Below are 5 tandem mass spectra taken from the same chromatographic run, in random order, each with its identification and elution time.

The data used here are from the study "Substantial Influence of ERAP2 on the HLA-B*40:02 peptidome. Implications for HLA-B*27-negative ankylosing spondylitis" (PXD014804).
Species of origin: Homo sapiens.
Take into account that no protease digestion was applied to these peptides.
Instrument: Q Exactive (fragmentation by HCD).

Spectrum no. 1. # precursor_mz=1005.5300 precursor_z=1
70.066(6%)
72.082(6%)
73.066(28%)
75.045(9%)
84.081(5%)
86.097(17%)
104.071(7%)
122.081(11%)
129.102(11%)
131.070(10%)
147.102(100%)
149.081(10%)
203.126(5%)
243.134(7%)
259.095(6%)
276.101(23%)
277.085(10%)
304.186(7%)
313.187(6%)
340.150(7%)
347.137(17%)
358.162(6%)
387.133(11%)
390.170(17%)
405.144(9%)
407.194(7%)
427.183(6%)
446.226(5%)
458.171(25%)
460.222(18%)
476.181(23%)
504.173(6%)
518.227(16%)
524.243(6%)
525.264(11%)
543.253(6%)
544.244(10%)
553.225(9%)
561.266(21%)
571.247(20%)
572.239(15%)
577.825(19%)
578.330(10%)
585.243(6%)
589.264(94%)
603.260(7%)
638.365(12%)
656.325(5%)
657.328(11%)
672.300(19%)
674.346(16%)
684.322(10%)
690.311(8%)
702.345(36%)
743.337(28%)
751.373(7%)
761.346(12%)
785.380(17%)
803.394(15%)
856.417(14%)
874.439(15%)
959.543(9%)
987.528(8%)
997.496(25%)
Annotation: y3 at 304.186 | b2 at 243.134 | b3 at 390.170 | b4 at 518.227 | b5 at 589.264 | b6 at 702.345 | b7 at 803.394 | b8 at 874.439 | b5-CH4SO at 525.264 | b5-H2O at 571.247 | b5-NH3 at 572.239 | b7-H2O at 785.380 | b8-H2O at 856.417 | a5 at 561.266 | internal QAI at 313.187 | internal M(ox)QA at 347.137 | internal EM(ox)Q-H2O at 387.133 | internal EM(ox)Q at 405.144 | internal M(ox)QAI at 460.222 | internal EM(ox)QA at 476.181 | imm(L/I) at 86.097
Rank 1: IEM(ox)QAITAL
Match confidence: 0.99
Not ruled out: nothing close
RT: 68.0 min

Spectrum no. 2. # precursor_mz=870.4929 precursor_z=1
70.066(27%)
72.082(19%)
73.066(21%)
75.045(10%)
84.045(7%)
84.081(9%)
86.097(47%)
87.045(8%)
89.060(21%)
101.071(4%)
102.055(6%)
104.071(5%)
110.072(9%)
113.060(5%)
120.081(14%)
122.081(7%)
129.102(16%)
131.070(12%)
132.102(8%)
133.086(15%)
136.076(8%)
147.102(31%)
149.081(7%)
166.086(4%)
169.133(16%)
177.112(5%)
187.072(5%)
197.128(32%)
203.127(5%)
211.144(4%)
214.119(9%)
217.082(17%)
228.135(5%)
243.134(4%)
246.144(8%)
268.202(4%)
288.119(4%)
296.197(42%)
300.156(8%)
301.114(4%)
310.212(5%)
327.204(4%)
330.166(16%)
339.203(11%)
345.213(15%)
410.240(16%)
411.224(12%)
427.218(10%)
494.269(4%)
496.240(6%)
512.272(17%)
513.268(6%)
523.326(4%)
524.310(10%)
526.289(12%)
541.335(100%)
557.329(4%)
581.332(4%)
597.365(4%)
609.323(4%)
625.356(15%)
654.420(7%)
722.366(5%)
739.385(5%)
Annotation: y1 at 132.102 | y2 at 246.144 | y3 at 345.213 | y5 at 541.335 | y6 at 654.420 | b2 at 217.082 | b3 at 330.166 | b4 at 427.218 | b5 at 526.289 | b6 at 625.356 | y2-H2O at 228.135 | y3-H2O at 327.204 | y5-NH3 at 524.310 | b7-NH3 at 722.366 | a6 at 597.365 | internal PV-CO at 169.133 | internal PV at 197.128 | internal IP at 211.144 | internal VN at 214.119 | internal EI at 243.134 | internal PVV at 296.197 | internal IPV at 310.212 | internal PVVN at 410.240 | imm(P) at 70.066 | imm(V) at 72.082 | imm(E-H2O) at 84.045 | imm(L/I) at 86.097 | imm(E) at 102.055
Rank 1: SEIPVVNL
Match confidence: 0.90
Not ruled out: nothing close
RT: 84.1 min

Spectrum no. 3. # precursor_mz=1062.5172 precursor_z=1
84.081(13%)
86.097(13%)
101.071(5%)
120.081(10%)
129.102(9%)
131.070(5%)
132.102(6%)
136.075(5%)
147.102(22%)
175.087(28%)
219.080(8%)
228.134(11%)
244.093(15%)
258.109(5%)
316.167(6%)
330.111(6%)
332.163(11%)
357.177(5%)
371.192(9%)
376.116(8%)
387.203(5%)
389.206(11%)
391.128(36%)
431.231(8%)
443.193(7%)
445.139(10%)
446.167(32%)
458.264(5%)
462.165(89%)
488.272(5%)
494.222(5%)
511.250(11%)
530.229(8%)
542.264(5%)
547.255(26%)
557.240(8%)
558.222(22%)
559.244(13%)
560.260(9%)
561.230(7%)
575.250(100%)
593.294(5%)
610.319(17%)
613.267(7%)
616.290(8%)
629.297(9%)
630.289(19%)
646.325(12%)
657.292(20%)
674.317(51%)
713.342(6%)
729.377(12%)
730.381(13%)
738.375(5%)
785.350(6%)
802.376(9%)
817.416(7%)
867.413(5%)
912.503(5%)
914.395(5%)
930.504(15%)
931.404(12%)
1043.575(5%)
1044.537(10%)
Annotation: y1 at 132.102 | y3 at 389.206 | y4 at 488.272 | b2 at 244.093 | b3 at 391.128 | b4 at 462.165 | b5 at 575.250 | b6 at 674.317 | b7 at 802.376 | y3-H2O at 371.192 | b4-NH3 at 445.139 | b5-CH4SO at 511.250 | b5-H2O at 557.240 | b5-NH3 at 558.222 | b6-CH4SO at 610.319 | b6-NH3 at 657.292 | b7-CH4SO at 738.375 | b7-NH3 at 785.350 | b8-NH3 at 914.395 | a5 at 547.255 | a6 at 646.325 | internal M(ox)A at 219.080 | internal VQ at 228.134 | internal QE at 258.109 | internal M(ox)AL at 332.163 | internal VQE at 357.177 | internal M(ox)ALV at 431.231 | imm(L/I) at 86.097 | imm(Q) at 101.071
Rank 1: NEM(ox)ALVQEL
Match confidence: 0.99
Not ruled out: nothing close
RT: 74.3 min

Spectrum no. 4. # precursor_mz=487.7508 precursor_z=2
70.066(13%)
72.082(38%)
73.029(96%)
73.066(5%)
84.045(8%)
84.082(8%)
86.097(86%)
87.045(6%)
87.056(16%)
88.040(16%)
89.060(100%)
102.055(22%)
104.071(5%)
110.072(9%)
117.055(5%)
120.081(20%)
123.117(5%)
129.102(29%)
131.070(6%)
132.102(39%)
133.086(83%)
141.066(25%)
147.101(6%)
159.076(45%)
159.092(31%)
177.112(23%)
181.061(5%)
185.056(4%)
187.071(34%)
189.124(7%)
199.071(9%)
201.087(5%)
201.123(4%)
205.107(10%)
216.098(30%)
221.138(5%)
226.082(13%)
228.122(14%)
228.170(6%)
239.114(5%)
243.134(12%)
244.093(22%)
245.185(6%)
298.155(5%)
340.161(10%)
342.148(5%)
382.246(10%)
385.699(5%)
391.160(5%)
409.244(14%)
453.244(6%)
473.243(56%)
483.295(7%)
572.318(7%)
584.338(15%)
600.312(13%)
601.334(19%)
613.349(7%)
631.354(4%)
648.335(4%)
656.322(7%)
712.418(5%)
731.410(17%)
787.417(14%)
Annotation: y1 at 132.102 | y2 at 245.185 | y3 at 382.246 | y4 at 483.295 | y5 at 584.338 | y6 at 731.410 | b2 at 244.093 | b3 at 391.160 | b2-H2O at 226.082 | a1 at 87.056 | a2 at 216.098 | internal TTH at 340.161 | internal TTHI at 453.244 | imm(E-H2O) at 84.045 | imm(L/I) at 86.097 | imm(E) at 102.055 | imm(H) at 110.072 | imm(F) at 120.081
Rank 1: NEFTTHIL
Match confidence: 0.99
Not ruled out: nothing close
RT: 68.8 min

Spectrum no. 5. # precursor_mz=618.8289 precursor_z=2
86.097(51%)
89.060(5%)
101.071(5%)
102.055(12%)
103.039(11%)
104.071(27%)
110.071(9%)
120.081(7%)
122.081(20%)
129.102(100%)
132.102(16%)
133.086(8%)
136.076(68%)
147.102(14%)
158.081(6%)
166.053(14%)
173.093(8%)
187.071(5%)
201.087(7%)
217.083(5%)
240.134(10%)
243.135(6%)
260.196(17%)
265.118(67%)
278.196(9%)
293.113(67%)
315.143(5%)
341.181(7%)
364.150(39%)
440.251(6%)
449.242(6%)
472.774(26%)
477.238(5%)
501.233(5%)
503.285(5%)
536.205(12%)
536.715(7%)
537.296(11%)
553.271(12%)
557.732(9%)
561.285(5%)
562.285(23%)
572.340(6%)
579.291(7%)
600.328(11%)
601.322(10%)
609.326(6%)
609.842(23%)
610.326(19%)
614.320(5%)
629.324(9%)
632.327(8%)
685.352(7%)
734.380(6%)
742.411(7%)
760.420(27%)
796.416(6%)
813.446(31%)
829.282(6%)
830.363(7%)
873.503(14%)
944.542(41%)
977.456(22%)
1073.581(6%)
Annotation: y1 at 132.102 | y2 at 260.196 | y4 at 503.285 | y5 at 632.327 | y6 at 760.420 | y7 at 873.503 | y8 at 944.542 | y8(2+) at 472.774 | y9 at 1073.581 | y9(2+) at 537.296 | b2 at 293.113 | b3 at 364.150 | b4 at 477.238 | b8 at 977.456 | y5-H2O at 614.320 | y6-H2O at 742.411 | a2 at 265.118 | a4 at 449.242 | internal EA-CO at 173.093 | internal EA at 201.087 | internal KENE at 501.233 | imm(L/I) at 86.097 | imm(E) at 102.055 | imm(Y) at 136.076
Rank 1: YEALKENEKL
Match confidence: 0.99
Not ruled out: nothing close
RT: 42.4 min